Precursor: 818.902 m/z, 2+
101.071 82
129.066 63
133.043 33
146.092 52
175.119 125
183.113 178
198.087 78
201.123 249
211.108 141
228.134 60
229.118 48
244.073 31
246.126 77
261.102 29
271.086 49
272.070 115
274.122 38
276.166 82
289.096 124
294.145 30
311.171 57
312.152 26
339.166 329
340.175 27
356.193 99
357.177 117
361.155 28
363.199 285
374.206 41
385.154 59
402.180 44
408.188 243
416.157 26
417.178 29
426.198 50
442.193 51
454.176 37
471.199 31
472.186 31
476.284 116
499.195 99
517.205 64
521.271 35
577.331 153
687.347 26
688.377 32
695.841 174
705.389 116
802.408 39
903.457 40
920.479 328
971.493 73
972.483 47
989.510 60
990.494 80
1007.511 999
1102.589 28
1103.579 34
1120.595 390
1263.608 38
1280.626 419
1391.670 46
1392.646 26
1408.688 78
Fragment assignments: 1007.511 -> y9 | 1280.626 -> y11 | 1120.595 -> y10 | 339.166 -> b3-H2O | 920.479 -> y8 | 363.199 -> y3 | 201.123 -> a2 | 695.841 -> y12-H2O 2+ | 577.331 -> y5 | 211.108 -> b2-H2O | 175.119 -> y1 | 289.096 -> int. QC[+57.0215] | 357.177 -> b3 | 705.389 -> y6 | 476.284 -> y4 | 499.195 -> b4-H2O | 276.166 -> y2 | 101.071 -> Imm-Q | 990.494 -> y9-NH3 | 1408.688 -> y12 | 246.126 -> int. C[+57.0215]L-CO | 517.205 -> b4 | 228.134 -> int. VQ | 989.510 -> y9-H2O | 229.118 -> b2 | 1391.670 -> y12-NH3 | 402.180 -> int. QC[+57.0215]L | 903.457 -> y8-NH3 | 802.408 -> y7-NH3 | 1263.608 -> y11-NH3 | 274.122 -> int. C[+57.0215]L | 1103.579 -> y10-NH3 | 133.043 -> Imm-C(cam) | 261.102 -> int. QC[+57.0215]-CO | 1102.589 -> y10-H2O | 361.155 -> int. C[+57.0215]LS
Sequences that fit:
#1 EVQC[+57.0215]LSTNQTLSTR	0.99
Molecular formula: C65H113N21O26S
Cleavages seen: 11 of 13
Measured neutral mass: 1635.789 Da

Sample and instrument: Recorded for this sample: run type: standard. Fragmentation = HCD. These are synthetic peptides, not a digest.